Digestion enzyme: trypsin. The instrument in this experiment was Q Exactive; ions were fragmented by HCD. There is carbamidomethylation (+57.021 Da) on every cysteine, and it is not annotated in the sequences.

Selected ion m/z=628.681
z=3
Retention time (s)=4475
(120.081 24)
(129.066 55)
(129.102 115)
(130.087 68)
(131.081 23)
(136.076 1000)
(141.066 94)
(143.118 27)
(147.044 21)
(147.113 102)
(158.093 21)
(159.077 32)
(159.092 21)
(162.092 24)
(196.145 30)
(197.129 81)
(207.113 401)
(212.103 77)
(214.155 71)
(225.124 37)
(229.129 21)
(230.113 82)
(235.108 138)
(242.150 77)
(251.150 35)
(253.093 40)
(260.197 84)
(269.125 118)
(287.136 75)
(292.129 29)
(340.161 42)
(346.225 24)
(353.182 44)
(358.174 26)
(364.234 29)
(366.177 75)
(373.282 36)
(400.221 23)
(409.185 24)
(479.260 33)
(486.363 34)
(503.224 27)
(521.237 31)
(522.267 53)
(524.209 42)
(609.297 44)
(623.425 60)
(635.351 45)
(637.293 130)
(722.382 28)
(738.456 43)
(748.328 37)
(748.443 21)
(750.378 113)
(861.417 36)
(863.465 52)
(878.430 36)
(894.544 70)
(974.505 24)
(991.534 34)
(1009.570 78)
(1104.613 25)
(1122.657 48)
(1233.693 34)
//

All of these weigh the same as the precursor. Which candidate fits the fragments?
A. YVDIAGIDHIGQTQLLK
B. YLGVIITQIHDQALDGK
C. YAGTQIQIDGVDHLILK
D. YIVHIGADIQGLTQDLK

It is C, YAGTQIQIDGVDHLILK.

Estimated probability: 99%
Fragment matches:
- imm. Y, 136.076
- a2, 207.113
- b2, 235.108
- int. GTQ-H2O, 269.125
- y1-H2O, 129.102
- y1, 147.113
- int. GT-H2O, 141.066
- y2, 260.197
- int. TQ, 230.113
- y9, 1009.570
- int. TQ-H2O, 212.103
- int. QI, 242.150
- int. GTQ, 287.136
- int. DHL, 366.177
- int. QI-CO, 214.155
- y8, 894.544
- y1-NH3, 130.087
- y5, 623.425
- int. AG, 129.066
- y10, 1122.657
- y6, 738.456
- int. DH, 253.093
- y3, 373.282
- int. HL, 251.150
- y4, 486.363
- y11-NH3, 1233.693
- int. DHLI, 479.260
- int. GT, 159.077
- b5, 521.237
- b3, 292.129
- int. HLI, 364.234
- b5-H2O, 503.224
- int. AGTQ, 358.174
- int. GVDH, 409.185
- int. GTQI, 400.221
- int. GT-CO, 131.081